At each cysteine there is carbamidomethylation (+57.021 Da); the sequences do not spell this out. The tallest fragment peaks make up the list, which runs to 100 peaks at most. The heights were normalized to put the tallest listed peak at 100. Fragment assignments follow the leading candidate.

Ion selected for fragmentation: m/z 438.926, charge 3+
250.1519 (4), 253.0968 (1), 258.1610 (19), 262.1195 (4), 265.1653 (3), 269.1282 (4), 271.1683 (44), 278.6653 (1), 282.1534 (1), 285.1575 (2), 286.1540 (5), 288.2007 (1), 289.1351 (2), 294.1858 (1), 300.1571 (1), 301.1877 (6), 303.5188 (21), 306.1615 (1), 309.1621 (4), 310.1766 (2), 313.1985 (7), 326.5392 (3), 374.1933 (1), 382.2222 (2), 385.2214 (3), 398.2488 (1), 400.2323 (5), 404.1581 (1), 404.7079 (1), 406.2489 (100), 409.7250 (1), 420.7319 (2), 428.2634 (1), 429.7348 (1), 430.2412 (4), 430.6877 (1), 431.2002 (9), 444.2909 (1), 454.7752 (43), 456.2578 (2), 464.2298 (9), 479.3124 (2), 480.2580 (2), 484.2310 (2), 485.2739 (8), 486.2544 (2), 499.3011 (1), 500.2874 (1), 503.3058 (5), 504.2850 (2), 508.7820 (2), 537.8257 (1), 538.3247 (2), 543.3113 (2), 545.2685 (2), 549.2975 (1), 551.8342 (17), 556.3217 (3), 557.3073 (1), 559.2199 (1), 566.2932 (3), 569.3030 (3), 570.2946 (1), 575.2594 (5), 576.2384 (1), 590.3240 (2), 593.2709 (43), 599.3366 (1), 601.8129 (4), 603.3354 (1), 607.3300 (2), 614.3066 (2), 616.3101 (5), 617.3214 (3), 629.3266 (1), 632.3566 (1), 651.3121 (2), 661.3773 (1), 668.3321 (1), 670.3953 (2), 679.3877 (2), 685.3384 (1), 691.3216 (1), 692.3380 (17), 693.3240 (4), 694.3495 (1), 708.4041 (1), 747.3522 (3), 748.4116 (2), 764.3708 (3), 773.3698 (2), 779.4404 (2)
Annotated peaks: 310.1766 [y3] | 504.2850 [y5] | 313.1985 [b3] | 400.2323 [b4] | 499.3011 [b5] | 250.1519 [b5^2+] | 556.3217 [b6] | 278.6653 [b6^2+] | 406.2489 [b8^2+] | 454.7752 [b9^2+] | 503.3058 [b10^2+] | 551.8342 [b11^2+] | 382.2222 [b4-H2O] | 543.3113 [b11-NH3^2+]
Matches:
1. RVGSVGVRPPPPP, probability 98%
Calculated monoisotopic mass: 1313.7568 Da; Explained intensity: 38%; From protein: Response regulator/GGDEF domain protein (MXAN_5340, Q1D1I3); Position in protein: 124-136; Organism: Myxococcus xanthus; Observed mass: 1313.756 Da; Cleavage: one end was not made by the enzyme; Order not shown by the fragments: R1-G3, V7-R8

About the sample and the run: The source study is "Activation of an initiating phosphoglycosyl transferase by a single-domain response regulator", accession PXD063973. Source species: Myxococcus xanthus DK 1622. Enzyme used for proteolysis: trypsin. The measurements used Orbitrap Exploris 480 as the mass spectrometer and HCD for fragmentation.